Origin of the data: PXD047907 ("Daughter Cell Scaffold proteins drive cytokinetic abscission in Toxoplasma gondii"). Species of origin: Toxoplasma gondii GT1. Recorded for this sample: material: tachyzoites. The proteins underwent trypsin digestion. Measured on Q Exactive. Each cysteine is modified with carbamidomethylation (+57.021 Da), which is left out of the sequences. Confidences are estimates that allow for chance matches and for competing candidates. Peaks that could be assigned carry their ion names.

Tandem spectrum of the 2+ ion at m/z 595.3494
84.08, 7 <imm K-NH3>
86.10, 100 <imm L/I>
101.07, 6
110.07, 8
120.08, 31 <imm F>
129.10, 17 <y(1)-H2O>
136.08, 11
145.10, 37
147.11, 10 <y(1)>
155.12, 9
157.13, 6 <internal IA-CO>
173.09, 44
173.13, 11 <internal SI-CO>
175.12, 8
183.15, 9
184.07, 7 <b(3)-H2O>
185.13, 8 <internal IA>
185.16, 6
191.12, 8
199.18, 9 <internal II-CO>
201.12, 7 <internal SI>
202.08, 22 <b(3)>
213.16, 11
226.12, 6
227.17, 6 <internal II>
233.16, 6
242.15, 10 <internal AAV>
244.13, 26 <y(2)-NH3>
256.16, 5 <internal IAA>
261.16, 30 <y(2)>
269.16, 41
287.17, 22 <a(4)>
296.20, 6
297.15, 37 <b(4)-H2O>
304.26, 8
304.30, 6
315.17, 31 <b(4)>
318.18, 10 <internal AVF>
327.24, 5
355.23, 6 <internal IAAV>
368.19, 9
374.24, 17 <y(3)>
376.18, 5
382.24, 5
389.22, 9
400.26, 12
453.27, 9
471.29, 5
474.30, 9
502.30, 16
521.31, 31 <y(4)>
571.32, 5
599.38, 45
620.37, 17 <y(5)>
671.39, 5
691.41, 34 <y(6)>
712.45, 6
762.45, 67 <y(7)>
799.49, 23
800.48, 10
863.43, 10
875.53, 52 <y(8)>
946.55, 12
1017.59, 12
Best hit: GGSIIAAVFLNK
Chance of being right: 0.99
PTMs: none
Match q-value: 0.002
Organism: Toxoplasma gondii
Neutral mass: 1188.684 Da
Order not shown by the fragments: G1-S3